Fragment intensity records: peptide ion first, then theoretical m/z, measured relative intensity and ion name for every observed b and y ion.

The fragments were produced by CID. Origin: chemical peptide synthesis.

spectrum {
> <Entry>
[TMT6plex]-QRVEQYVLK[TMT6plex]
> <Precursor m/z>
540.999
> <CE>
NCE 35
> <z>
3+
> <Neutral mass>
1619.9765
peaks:
245.184	1 y2^2
257.669	11 b2^2
307.203	4 b3^2
358.229	25 b1
371.724	49 b4^2
376.276	44 y1
435.753	24 b5^2
489.360	100 y2
514.330	3 b2
517.285	52 b6^2
566.819	31 b7^2
588.428	39 y3
613.398	2 b3
623.361	25 b8^2
632.385	22 y8^2
742.441	6 b4
751.492	20 y4
870.500	6 b5
879.550	13 y5
1008.593	2 y6
1033.563	6 b6
1107.661	2 y7
1132.631	6 b7
1245.715	5 b8
}

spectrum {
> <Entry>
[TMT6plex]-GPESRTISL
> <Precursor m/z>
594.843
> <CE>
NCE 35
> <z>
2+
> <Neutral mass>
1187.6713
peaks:
219.134	7 y2
287.192	11 b1
378.714	19 b5^2
384.244	4 b2
403.224	4 y7^2
429.238	16 b6^2
485.780	31 b7^2
513.287	92 b3
529.296	35 b8^2
600.319	5 b4
676.399	100 y6
756.420	2 b5
805.441	1 y7
902.494	25 y8
970.552	2 b7
}

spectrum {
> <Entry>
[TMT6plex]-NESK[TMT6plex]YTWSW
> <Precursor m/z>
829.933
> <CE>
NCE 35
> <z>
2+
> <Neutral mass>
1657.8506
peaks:
292.129	3 y2
344.213	11 b1
459.276	17 b4^2
473.256	23 b2
478.208	1 y3
540.808	31 b5^2
560.288	5 b3
591.332	68 b6^2
684.372	100 b7^2
727.888	100 b8^2
742.320	3 y5
917.546	9 b4
1080.609	10 b5
1099.577	8 y6
1181.657	9 b6
1186.609	26 y7
1315.652	9 y8
1367.736	3 b7
1454.768	2 b8
}

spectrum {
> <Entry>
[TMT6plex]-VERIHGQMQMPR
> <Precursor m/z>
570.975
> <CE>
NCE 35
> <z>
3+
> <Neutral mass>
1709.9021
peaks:
175.119	5 y1
272.172	12 y2
307.695	22 b3^2
329.239	8 b1
364.237	2 b4^2
403.212	6 y3
424.199	18 y7^2
432.766	16 b5^2
458.281	15 b2
461.277	14 b6^2
492.729	24 y8^2
525.306	22 b7^2
531.271	16 y4
549.271	51 y9^2
590.827	27 b8^2
614.382	3 b3
627.321	17 y10^2
654.856	91 b9^2
662.311	22 y5
691.843	13 y11^2
720.376	100 b10^2
727.466	3 b4
768.902	34 b11^2
790.370	13 y6
847.391	60 y7
864.525	3 b5
921.547	1 b6
984.450	14 y8
1049.605	1 b7
1097.534	5 y9
1180.646	1 b8
}